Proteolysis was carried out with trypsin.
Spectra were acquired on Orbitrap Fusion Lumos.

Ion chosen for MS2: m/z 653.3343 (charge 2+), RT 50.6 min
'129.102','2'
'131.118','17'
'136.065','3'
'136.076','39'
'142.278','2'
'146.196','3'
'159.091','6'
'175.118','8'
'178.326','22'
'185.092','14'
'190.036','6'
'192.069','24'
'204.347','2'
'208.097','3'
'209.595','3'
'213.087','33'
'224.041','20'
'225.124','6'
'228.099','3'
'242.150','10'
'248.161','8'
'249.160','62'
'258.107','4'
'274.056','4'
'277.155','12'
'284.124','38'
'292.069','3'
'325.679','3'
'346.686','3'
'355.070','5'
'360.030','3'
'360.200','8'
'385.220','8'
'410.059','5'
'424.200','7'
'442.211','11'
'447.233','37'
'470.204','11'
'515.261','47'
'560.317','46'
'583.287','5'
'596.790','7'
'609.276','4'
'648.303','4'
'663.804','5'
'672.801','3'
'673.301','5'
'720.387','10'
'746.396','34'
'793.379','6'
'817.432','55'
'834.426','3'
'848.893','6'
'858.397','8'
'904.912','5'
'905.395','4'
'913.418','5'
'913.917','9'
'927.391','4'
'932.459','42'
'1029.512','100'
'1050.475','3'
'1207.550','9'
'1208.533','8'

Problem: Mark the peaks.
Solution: 175.118: y1 +R, 360.200: y3 +GQ, 447.233: y4 +S, 560.317: y5 +L, 746.396: y6 +W, 817.432: y7 +A, 932.459: y8 +D, 1029.512: y9 +P, 515.261: y9^2+, 596.790: y10^2+ +Y, 277.155: b2 +LY, 249.160: a2, 185.092: internal PD-CO, 213.087: internal PD, 284.124: internal PDA, 470.204: internal PDAW, 583.287: internal PDAWL, 136.076: imm. Y, 159.091: imm. W

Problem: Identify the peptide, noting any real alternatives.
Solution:
1. LYPDAWLSGQR	0.99

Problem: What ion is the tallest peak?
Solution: m/z 1029.512 is y9: the last 9 residues (PDAWLSGQR), charge 1+.

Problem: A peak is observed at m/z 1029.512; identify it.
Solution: That's y9 at m/z 1029.512, in other words the last 9 residues (PDAWLSGQR), charge 1+.

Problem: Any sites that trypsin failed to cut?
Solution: No site was missed.